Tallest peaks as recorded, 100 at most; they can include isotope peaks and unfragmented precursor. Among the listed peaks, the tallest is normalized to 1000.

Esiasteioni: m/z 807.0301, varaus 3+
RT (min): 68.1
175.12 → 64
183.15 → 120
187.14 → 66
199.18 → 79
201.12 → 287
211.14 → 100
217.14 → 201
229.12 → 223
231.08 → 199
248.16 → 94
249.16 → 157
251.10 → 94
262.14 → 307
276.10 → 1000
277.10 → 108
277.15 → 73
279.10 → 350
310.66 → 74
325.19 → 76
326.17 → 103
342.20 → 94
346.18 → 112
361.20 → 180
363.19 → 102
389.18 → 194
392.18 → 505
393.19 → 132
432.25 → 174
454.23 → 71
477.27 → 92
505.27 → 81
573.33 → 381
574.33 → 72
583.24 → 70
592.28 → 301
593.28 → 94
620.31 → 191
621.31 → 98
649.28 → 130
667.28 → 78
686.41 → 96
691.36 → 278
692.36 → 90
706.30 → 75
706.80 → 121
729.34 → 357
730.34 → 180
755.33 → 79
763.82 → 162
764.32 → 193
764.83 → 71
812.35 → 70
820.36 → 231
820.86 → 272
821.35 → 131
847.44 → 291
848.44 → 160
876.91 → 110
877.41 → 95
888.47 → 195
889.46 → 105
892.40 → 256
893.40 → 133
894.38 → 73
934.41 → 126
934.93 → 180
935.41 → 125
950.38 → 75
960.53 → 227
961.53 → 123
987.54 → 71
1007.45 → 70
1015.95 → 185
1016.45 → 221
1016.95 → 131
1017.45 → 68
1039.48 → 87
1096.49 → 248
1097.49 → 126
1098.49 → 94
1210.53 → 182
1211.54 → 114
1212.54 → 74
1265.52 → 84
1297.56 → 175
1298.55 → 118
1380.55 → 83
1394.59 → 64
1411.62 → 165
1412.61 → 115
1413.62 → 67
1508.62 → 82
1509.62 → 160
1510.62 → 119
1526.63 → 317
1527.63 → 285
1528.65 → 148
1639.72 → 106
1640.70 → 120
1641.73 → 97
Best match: SGMIYDIIDNSNGFYHC(cam)AVDK, probability 99%
Modified residues: carbamidomethylation on C17
Molecular formula: C105H155N27O35S2
Calculated monoisotopic mass: 2418.0620 Da
Precursor mass error: +2.7 ppm
Bond coverage: 16 of 20
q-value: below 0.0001
Observed mass: 2418.068 Da
Order not fixed by the main ion series: S1-M3, A18-V19, D20-K21
Peak annotations:
262.14  y2
432.25  y4
592.28  y5
729.34  y6
892.40  y7
1039.48  y8
1096.49  y9
1210.53  y10
1297.56  y11
649.28  y11 2+
1411.62  y12
706.30  y12 2+
1526.63  y13
763.82  y13 2+
1639.72  y14
820.36  y14 2+
876.91  y15 2+
934.41  y16 2+
1015.95  y17 2+
276.10  b3
389.18  b4
667.28  b6
1394.59  y12-NH3
1508.62  y13-H2O
1509.62  y13-NH3
1007.45  y17-NH3 2+
342.20  internal-DII
392.18  internal-IYD
505.27  internal-IYDI
277.10  b3 isotope
393.19  internal-IYD isotope
593.28  y5 isotope
706.80  y12 2+ isotope
730.34  y6 isotope
764.32  y13 2+ isotope
764.83  y13 2+ 2nd isotope
820.86  y14 2+ isotope
877.41  y15 2+ isotope
893.40  y7 isotope
1016.45  y17 2+ isotope
1016.95  y17 2+ 2nd isotope
1017.45  y17 2+ 3rd isotope
1097.49  y9 isotope
1098.49  y9 2nd isotope
1211.54  y10 isotope
1212.54  y10 2nd isotope
1510.62  y13-NH3 isotope
1527.63  y13 isotope

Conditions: The protease used was trypsin. Peptide fragmentation: HCD.